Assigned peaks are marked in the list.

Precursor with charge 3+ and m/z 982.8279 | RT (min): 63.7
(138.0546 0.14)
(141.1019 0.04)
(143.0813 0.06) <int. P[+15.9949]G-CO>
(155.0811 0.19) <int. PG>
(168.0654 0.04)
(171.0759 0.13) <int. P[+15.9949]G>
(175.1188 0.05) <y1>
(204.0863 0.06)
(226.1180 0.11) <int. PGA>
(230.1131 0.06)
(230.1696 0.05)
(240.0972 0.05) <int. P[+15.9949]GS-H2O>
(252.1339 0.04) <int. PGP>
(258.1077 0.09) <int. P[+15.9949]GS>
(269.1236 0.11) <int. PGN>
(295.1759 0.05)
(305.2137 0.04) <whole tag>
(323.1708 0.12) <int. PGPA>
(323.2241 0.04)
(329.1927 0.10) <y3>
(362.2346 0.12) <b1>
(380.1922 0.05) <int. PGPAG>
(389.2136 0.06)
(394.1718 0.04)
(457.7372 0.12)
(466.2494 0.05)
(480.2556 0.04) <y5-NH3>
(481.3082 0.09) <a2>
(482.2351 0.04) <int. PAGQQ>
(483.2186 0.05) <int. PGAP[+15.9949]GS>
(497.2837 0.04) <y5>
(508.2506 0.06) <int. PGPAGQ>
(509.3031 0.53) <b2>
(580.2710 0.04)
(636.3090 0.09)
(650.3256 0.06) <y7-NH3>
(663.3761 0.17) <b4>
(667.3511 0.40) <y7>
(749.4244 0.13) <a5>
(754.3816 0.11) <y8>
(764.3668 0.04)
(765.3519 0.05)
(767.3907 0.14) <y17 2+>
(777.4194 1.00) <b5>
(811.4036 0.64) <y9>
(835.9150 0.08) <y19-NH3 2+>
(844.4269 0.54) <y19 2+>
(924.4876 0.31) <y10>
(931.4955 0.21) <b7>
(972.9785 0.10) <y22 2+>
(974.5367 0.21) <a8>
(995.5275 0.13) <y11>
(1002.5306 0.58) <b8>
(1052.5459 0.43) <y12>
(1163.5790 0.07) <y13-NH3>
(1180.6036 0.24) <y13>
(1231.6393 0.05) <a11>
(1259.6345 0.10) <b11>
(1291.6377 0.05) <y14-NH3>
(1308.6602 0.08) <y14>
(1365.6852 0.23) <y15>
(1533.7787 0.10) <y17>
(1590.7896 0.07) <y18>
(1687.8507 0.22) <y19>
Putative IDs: {"[+304.2071]-GFPGNPGAP[+15.9949]GSPGPAGQQGAIGSP[+15.9949]GPAGPR": 0.70, "anything else": 0.30}

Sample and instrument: The biological material was derived from Homo sapiens. Proteolytic enzyme: trypsin. Peptides were fragmented with HCD and the spectra were recorded on Orbitrap Exploris 480.